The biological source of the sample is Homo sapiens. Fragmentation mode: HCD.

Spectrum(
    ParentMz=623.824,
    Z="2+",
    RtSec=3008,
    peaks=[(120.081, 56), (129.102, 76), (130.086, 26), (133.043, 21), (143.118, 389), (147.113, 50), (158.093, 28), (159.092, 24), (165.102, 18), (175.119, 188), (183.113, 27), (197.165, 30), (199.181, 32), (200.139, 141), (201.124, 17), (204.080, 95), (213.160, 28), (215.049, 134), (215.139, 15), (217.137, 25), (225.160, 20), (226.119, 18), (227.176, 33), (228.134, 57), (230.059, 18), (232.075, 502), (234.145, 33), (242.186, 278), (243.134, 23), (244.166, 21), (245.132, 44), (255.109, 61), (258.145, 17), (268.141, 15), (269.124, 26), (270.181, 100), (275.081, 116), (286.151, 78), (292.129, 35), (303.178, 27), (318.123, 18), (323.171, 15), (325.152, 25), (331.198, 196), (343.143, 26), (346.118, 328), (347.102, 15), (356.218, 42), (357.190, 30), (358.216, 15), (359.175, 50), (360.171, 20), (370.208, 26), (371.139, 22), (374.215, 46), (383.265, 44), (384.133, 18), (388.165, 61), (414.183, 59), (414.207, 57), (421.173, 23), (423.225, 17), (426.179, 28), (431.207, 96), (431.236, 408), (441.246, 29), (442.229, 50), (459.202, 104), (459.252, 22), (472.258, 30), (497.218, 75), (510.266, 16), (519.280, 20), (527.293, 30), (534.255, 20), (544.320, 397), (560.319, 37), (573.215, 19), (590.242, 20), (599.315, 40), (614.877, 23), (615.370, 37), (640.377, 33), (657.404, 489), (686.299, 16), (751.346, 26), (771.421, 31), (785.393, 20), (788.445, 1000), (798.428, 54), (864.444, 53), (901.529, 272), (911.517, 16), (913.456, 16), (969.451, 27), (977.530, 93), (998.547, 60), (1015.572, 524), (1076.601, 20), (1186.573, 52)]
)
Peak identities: y_1 +R (175.12), y_2 +Q (303.18), y_3 +A (374.22), y_4 +G (431.24), y_5 +L (544.32), y_6 +L (657.40), y_7 +M (788.45), y_8 +I (901.53), y_9 +N (1015.57), b_2 +AC[Carbamidomethyl] (232.08), b_3 +N (346.12), b_4 +I (459.20), b_5 +M (590.24), y_1-NH3 (158.09), y_2-NH3 (286.15), y_3-NH3 (357.19), y_4-NH3 (414.21), y_5-NH3 (527.29), y_6-NH3 (640.38), y_7-NH3 (771.42), y_9-NH3 (998.55), b_5-NH3 (573.22), b_6-NH3 (686.30), a_2 (204.08), a_3 (318.12), a_4 (431.21), internal-LL-CO (199.18), internal-NI-CO (200.14), internal-IM-CO (217.14), internal-LL (227.18), internal-NI (228.13), internal-IM (245.13), internal-C[Carbamidomethyl]N (275.08), internal-IML (358.22), internal-NIM (359.18), internal-LGAQ (370.21), internal-C[Carbamidomethyl]NI (388.17), internal-NIML (472.26), imm. C(cam) (133.04)
Top candidate: AC[Carbamidomethyl]NIMLLGAQR
Confidence in the match: very strong
Modified residues: carbamidomethylation on C2
Molecular formula: C51H91N17O15S2
Monoisotopic mass: 1245.6322 Da
Share of listed intensity explained: 66%
Bond coverage: 9 of 10
Taxon: Homo sapiens
Precursor neutral mass: 1245.633 Da